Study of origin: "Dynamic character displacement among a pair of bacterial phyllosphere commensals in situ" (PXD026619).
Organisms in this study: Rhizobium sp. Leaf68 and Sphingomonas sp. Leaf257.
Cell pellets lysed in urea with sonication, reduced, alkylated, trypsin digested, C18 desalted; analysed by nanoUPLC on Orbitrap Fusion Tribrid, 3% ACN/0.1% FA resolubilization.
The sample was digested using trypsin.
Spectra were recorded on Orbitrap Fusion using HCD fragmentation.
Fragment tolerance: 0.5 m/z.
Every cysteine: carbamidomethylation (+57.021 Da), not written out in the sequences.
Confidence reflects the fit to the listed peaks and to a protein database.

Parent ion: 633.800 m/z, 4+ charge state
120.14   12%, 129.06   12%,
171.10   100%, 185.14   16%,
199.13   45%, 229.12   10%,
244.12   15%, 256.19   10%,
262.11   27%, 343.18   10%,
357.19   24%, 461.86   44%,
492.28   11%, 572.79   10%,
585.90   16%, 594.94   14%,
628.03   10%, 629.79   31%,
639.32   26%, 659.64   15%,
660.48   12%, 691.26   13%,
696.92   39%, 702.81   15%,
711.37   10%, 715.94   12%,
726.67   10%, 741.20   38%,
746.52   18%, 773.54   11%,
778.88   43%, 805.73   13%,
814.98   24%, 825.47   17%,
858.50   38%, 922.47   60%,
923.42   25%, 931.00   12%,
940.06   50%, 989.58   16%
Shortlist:
  VVIDQVYSHTSDEHPWFTESR [99%]
Molecular formula: C113H162N30O37
Calculated monoisotopic mass: 2531.1717 Da
Explained intensity: 71%
Bond coverage: 14 of 20
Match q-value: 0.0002
Annotated peaks: a2 = 171.10, y7 = 922.47, y15^2+ = 940.06, b2 = 199.13, y7^2+ = 461.86, y19^3+ = 778.88, y18^3+ = 741.20, y14^2+ = 858.50, y2 = 262.11, y5 = 639.32, y7 iso1 = 923.42, y13^2+ = 814.98, y12^2+ = 746.52, y6 = 825.47, y16^2+ = 989.58, y17^3+ = 702.81, y2-H2O = 244.12, y9^2+ = 594.94, F immonium = 120.14, y15-H2O^2+ = 931.00, y4 = 492.28, y14^3+ = 572.79